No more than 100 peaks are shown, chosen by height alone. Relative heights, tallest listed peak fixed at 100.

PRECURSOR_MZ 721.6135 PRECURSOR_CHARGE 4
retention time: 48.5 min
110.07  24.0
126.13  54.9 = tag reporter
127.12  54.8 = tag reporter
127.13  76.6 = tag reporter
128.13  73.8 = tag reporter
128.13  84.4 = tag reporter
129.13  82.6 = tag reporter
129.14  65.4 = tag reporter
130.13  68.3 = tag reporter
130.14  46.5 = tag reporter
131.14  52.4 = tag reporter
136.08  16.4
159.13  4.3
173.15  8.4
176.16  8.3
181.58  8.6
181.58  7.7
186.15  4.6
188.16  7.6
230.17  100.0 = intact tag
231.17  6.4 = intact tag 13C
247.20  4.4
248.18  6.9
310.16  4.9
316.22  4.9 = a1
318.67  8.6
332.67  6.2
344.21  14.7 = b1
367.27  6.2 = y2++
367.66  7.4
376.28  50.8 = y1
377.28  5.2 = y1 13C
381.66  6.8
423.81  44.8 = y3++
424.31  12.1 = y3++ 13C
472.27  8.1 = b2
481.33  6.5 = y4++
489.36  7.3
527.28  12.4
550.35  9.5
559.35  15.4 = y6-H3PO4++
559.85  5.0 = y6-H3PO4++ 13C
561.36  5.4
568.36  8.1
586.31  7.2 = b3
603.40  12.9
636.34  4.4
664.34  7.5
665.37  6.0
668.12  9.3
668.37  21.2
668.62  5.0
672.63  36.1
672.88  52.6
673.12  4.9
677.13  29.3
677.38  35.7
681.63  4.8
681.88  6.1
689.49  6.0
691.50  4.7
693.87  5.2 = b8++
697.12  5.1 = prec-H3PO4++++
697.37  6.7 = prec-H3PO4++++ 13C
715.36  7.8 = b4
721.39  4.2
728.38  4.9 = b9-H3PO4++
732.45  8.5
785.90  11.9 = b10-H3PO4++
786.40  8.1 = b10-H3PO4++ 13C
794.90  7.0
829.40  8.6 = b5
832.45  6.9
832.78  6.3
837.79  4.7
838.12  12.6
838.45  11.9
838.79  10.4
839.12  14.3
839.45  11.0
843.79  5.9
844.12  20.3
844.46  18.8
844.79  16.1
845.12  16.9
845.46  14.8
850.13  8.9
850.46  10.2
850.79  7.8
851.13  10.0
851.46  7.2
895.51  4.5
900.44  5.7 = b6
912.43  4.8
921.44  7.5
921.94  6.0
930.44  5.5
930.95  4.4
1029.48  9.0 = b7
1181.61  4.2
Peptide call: (tmt)-NQNENAEK(tmt)S(ph)DSS(ph)DLK(tmt)K(tmt)
Conf.: very likely
Other possibilities: (tmt)-NQNENAEK(tmt)S(ph)DS(ph)SDLK(tmt)K(tmt), long shot
Molecular formula: C103[13C]16H201N27[15N]4O46P2
Precursor mass error: +0.5 ppm
Share of listed intensity explained: 59%
Protein: H/ACA ribonucleoprotein complex subunit 4, putative (PF3D7_1417500, Q8ILS0)

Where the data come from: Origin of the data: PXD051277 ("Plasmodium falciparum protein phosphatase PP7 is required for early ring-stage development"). Biological source: Plasmodium falciparum 3D7. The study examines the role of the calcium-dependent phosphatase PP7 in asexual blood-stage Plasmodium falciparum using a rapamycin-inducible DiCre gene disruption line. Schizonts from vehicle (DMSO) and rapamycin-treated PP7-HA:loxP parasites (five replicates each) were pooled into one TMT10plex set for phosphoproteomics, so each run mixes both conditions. Sample details: strain: 3D7 DiCre PP7-HA:loxP; material: schizonts (saponin-lysed parasite pellet); medium: RPMI 1640 with Albumax II in human erythrocytes; extract: SMOAC phosphopeptide enrichment, basic reversed-phase fractionation; tmt channels: vehicle (DMSO) vs rapamycin-induced PP7 disruption, 5 each; fraction: fraction 4. Proteolysis: trypsin. Instrument and fragmentation method: Orbitrap Eclipse, HCD.